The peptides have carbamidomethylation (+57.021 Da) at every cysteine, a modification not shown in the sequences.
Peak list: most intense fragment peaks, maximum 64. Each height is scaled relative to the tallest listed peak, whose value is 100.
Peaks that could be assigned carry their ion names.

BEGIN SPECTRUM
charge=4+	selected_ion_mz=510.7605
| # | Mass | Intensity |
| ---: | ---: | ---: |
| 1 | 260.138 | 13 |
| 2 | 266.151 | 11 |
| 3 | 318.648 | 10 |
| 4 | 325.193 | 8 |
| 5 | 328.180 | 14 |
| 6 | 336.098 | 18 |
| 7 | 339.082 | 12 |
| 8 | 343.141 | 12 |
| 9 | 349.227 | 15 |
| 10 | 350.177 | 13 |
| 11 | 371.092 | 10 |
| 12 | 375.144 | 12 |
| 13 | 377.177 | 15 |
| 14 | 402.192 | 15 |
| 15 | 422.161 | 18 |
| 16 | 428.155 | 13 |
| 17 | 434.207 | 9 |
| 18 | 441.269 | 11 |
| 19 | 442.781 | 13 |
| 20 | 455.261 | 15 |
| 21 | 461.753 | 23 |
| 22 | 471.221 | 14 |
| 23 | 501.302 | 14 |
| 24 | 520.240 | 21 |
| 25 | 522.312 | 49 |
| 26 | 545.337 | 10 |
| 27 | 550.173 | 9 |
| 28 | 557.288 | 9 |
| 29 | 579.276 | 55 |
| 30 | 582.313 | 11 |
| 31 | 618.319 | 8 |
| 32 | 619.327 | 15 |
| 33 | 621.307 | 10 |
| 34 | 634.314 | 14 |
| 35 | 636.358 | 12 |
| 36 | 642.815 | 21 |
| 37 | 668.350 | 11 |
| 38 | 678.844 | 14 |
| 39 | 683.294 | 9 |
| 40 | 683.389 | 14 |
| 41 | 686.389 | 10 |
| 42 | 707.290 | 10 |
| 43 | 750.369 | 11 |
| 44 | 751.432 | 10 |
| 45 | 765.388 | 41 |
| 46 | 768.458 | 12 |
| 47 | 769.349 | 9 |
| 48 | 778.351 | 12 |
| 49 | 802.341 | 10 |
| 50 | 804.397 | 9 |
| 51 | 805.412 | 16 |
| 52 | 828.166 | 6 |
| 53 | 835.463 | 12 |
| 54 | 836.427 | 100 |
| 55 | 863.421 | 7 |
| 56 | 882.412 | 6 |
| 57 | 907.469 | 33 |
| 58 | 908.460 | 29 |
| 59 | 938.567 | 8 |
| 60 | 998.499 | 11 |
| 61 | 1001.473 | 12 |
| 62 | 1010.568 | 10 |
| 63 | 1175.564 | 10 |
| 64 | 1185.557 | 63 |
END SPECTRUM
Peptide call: not identified
Measured neutral mass: 2039.013 Da

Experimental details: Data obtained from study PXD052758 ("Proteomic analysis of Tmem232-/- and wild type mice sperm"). Species sampled: Mus musculus. Conditions of this sample: material: sperm from caudal epididymis; time: 8 weeks old; multiplexed genotypes: Tmem232 knockout and wild type. The protease used was trypsin. Instrument | timsTOF Pro. Multiply charged fragments may be listed at their singly charged m/z, since the data were charge-deconvoluted.